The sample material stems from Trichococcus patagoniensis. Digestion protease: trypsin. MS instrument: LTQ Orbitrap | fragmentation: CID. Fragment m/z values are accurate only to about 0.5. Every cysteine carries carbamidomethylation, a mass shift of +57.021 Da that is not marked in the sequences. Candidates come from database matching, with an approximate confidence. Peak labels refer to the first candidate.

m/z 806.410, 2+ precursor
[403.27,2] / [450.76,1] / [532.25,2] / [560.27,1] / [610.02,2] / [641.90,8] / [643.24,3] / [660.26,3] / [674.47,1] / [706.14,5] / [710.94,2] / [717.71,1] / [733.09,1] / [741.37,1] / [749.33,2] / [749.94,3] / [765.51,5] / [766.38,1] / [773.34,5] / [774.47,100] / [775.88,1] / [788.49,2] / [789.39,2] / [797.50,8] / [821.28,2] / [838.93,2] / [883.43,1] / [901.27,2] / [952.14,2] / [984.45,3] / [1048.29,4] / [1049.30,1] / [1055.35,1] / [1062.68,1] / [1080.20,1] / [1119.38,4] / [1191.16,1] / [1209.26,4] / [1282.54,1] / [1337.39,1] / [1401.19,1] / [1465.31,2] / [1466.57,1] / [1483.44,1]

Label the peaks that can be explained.
y11²⁺: 706.14
y6: 773.34
b10: 1209.26
y9: 1119.38
y8: 1048.29
y5: 660.26
y12²⁺: 749.94
y5-NH3: 643.24
b12: 1465.31
y4: 532.25
y7: 901.27
y8 13C: 1049.30

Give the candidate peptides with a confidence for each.
* LSEYAM(ox)QLQEKQK | 0.99

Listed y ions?
y4, y5, y6, y7, y8, y9, y11 and y12.

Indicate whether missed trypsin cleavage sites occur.
1, after K11.